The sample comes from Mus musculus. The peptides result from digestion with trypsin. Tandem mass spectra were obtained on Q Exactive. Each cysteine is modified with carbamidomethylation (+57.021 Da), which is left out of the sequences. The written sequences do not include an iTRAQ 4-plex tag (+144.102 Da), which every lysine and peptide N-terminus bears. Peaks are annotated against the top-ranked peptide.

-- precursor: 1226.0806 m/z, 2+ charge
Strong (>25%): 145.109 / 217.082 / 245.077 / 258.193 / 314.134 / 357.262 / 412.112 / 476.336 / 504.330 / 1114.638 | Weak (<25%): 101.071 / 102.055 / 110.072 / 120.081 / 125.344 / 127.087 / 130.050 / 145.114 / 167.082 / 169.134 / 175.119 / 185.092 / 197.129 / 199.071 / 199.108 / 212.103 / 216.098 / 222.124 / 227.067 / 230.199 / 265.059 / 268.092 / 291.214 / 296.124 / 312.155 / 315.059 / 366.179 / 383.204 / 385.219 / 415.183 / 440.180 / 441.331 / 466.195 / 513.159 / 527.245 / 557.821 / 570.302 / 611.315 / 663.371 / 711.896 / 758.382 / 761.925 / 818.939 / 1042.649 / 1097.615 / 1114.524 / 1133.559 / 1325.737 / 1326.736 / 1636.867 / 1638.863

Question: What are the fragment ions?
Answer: y2 +S[Phospho]E (315.06), y3 +P (412.11), y4 +T (513.16), b1 +L (258.19), b2 +V (357.26), b3 +F (504.33), b8 (1114.64), b10 +PN (1325.74), b10++ (663.37), b11++ +P (711.90), b13 +VD (1636.87), b13++ (818.94), y1-H2O (130.05), y2-H3PO4 (217.08), y3-H3PO4 (314.13), y4-H3PO4 (415.18), b8-NH3 (1097.62), a1 (230.20), a3 (476.34), int. PV-CO (169.13), int. PV (197.13), int. TP (199.11), int. PN (212.10), int. SQ (216.10), int. PS[Phospho] (265.06), int. PVD (312.16), int. PER (383.20), int. RID (385.22), int. PVDSQ (527.25), int. PERID (611.32), imm. Q (101.07), imm. E (102.06), imm. F (120.08), whole tag (145.11), b10 isotope (1326.74)

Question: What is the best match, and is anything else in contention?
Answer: LVFPERIDPNPVDSQSTPS[Phospho]E
Chance of being right: 99%
Not ruled out: n/a

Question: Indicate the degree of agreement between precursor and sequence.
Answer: The error is -0.9 ppm relative to the theoretical m/z of 1226.0817.

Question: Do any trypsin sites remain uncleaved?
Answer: Number missed: 1, directly after R6.

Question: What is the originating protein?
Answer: TIP41-like protein (Tiprl, Q8BH58), residues 252 to 271.

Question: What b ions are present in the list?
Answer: b1, b2, b3, b8, b10, b11 and b13.